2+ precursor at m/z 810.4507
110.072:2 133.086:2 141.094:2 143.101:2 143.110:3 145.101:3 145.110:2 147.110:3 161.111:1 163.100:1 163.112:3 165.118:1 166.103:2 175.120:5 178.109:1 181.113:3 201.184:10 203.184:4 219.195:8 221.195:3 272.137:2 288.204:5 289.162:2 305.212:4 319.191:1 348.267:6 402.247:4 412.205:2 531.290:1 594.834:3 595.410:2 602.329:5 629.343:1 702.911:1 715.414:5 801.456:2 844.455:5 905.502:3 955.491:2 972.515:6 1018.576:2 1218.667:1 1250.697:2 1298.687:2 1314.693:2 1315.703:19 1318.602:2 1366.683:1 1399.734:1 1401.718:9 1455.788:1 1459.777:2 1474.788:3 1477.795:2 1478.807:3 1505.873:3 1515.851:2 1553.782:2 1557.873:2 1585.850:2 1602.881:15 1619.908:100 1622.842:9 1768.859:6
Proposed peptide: NTK(+304.21)QEIAEINR
Conf.: near certain
Chemical formula: C61[13C]7H118N21[15N]O23
Error: -4.7 ppm
Matched intensity: 48%
Cleavages seen: 10 of 10
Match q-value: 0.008
Observed mass: 1618.887 Da
Order not fixed by the main ion series: none
Marked peaks:
110.072 2 ?
133.086 2 ?
141.094 2 ?
143.101 2 ?
143.110 3 ?
145.101 3 ?
145.110 2 ?
147.110 3 ?
161.111 1 ?
163.100 1 ?
163.112 3 ?
165.118 1 ?
166.103 2 ?
175.120 5 y1
178.109 1 ?
181.113 3 ?
201.184 10 ?
203.184 4 ?
219.195 8 ?
221.195 3 ?
272.137 2 y2-NH3
288.204 5 ?
289.162 2 y2
305.212 4 tag ion
319.191 1 ?
348.267 6 ?
402.247 4 y3
412.205 2 ?
531.290 1 y4
594.834 3 ?
595.410 2 ?
602.329 5 y5
629.343 1 ?
702.911 1 y9²⁺
715.414 5 y6
801.456 2 precursor-H2O²⁺
844.455 5 y7
905.502 3 b5
955.491 2 y8-NH3
972.515 6 y8
1018.576 2 ?
1218.667 1 b8
1250.697 2 ?
1298.687 2 ?
1314.693 2 ?
1315.703 19 ?
1318.602 2 ?
1366.683 1 ?
1399.734 1 ?
1401.718 9 ?
1455.788 1 ?
1459.777 2 ?
1474.788 3 ?
1477.795 2 ?
1478.807 3 ?
1505.873 3 y10
1515.851 2 ?
1553.782 2 ?
1557.873 2 ?
1585.850 2 ?
1602.881 15 ?
1619.908 100 precursor
1622.842 9 ?
1768.859 6 ?

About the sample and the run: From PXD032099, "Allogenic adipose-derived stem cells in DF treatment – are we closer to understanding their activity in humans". Organism of origin: Homo sapiens. Sample conditions: material: wound scraping; clinical group: neuropathic diabetic foot ulcer. The sample was digested using trypsin. The spectra were recorded on Q Exactive. Note that fragments of known charge are reported as if singly charged.